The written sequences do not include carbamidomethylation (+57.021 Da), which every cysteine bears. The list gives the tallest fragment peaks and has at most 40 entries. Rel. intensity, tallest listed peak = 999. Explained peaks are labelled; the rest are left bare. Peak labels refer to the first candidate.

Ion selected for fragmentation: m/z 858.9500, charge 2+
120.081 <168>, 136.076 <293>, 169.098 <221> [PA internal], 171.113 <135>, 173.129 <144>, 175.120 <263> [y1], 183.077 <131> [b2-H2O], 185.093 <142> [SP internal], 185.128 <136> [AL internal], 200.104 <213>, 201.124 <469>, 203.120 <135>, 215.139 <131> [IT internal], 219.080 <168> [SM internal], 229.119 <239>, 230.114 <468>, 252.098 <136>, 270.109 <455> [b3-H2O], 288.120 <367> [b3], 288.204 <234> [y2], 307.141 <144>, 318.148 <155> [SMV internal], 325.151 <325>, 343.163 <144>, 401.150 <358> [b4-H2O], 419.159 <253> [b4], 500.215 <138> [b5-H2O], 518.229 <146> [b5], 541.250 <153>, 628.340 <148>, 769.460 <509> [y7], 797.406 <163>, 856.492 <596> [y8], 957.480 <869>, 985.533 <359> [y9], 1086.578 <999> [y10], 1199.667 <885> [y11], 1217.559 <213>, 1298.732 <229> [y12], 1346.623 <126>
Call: EASMVITESPAALQ[Deamidated]LR (0.99)
Molecular formula: C73H125N19O26S
Error: +5.3 ppm
Explained intensity: 59%
Bonds covered: 9 of 15
Protein's organism: Homo sapiens
Observed mass: 1715.885 Da

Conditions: The analysed material came from Homo sapiens. Experimental condition: material: eutopic endometrial stromal cells; method: SILAC spike-in standard, Q Exactive LC-MS/MS. Proteins were proteolysed with trypsin. The spectra were recorded with HCD fragmentation.